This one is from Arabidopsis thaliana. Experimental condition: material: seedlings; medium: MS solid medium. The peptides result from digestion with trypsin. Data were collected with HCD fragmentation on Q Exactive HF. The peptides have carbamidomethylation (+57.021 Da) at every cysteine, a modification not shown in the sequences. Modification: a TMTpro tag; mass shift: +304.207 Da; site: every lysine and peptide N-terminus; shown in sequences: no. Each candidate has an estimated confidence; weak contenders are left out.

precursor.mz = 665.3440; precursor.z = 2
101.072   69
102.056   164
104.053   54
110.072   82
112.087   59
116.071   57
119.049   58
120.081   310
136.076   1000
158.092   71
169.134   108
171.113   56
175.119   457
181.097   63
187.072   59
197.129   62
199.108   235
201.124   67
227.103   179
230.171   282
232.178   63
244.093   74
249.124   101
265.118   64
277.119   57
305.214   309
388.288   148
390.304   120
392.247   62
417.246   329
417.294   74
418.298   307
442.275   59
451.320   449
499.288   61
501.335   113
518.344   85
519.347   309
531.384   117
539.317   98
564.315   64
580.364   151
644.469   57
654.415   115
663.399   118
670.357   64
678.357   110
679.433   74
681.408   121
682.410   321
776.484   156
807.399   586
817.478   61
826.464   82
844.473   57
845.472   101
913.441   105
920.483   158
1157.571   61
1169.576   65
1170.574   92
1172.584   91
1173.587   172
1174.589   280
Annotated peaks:
ion	m/z
y1	175.119
y3	417.246
F immonium	120.081
cleaved tag	305.214
E immonium	102.056
b5	913.441
b2	539.317
y1-NH3	158.092
Q immonium	101.072
b3	670.357
b1	392.247
R-NH3 immonium	112.087
M immonium	104.053
Peptide candidates:
#1 SFMQDLER [good]
Mods: only the fixed ones
Explained intensity: 22%
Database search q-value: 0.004
Stretches of unproven order: Q4-D5, L6-E7
Probable co-eluting peptide: GMAGGEIVVTPVEK (3+), giving y1 451.320, b3 564.315, y2 580.364, b5 678.357, y3 679.433, y4 776.484, b6 807.399, b7 920.483